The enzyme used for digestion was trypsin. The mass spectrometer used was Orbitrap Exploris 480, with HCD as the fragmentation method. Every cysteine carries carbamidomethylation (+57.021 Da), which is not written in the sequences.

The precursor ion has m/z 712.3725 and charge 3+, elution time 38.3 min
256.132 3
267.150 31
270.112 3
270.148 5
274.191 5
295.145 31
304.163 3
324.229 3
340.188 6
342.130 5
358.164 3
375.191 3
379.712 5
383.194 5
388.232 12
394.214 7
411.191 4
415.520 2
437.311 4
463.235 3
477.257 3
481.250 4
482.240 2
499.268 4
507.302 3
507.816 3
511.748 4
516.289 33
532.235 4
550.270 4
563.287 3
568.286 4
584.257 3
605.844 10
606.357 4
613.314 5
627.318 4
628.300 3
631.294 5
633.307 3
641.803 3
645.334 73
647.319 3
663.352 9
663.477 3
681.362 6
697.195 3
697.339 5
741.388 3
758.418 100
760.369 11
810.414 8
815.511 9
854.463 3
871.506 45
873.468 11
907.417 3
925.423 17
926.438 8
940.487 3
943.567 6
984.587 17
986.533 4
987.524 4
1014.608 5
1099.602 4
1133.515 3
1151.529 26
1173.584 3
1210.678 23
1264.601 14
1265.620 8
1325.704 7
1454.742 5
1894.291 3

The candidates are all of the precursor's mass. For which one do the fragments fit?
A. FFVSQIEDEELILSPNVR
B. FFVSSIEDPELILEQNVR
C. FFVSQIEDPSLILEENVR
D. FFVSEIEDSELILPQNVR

B
Compare the matched b and y ions: 5 for A, 22 for B, 5 for C and 6 for D.

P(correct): 0.99
Peak annotations: 267.150 -> a2; 274.191 -> y2; 295.145 -> b2; 340.188 -> int. PEL; 342.130 -> int. EDP; 358.164 -> int. IED; 379.712 -> y6^2+; 388.232 -> y3; 394.214 -> b3; 463.235 -> b4-H2O; 481.250 -> b4; 499.268 -> y4-NH3; 516.289 -> y4; 550.270 -> b5-H2O; 568.286 -> b5; 605.844 -> y10^2+; 627.318 -> y5-H2O; 628.300 -> y5-NH3; 645.334 -> y5; 663.352 -> y11^2+; 681.362 -> b6; 741.388 -> y6-NH3; 758.418 -> y6; 810.414 -> b7; 854.463 -> y7-NH3; 871.506 -> y7; 907.417 -> b8-H2O; 925.423 -> b8; 984.587 -> y8; 1133.515 -> b10-H2O; 1151.529 -> b10; 1210.678 -> y10; 1264.601 -> b11; 1325.704 -> y11; 1454.742 -> y12